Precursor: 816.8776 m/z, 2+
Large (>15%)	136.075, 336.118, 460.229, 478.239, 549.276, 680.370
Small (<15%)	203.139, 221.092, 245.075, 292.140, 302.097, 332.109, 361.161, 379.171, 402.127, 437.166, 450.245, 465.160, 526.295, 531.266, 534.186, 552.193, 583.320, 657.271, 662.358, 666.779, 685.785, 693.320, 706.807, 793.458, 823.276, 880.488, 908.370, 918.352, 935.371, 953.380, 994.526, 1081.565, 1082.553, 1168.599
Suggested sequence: YGDESSNSLPGHSVAL
Match probability: 0.99
Modifications: none; Chemical formula: C69H105N19O27; Precursor mass error: -1.3 ppm; Share of listed intensity explained: 85%; Source protein: Nuclear cap-binding protein subunit 1 (NCBP1, Q09161); Residues: 487-502; Protein's organism: Homo sapiens; Stretches of unproven order: Y1-G2, H12-V14, A15-L16
Ions assigned: 680.370 is y_7, 136.075 is imm Y, 336.118 is b_3, 549.276 is int(PGHSVA), 478.239 is int(PGHSV), 662.358 is y_7-H2O, 793.458 is y_8, 1168.599 is y_12, 379.171 is int(PGHS), 465.160 is b_4, 203.139 is y_2, 292.140 is int(PGH), 245.075 is int(DE), 880.488 is y_9, 1081.565 is y_11, 935.371 is b_9-H2O, 437.166 is a_4, 994.526 is y_10, 953.380 is b_9, 221.092 is b_2, 657.271 is b_13-H2O^2+, 583.320 is y_6, 552.193 is b_5, 332.109 is int(DES), 823.276 is b_8-NH3, 706.807 is b_14-H2O^2+, 526.295 is y_5, 534.186 is b_5-H2O, 302.097 is int(GDE)

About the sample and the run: The material is from Homo sapiens. Sample details: strain: K562; treatment: none (nuclear proteome); extract: nuclear extract, FASP digest; method: label-free, SAX fractionation; fraction: SAX pH 6. Fragmented by HCD.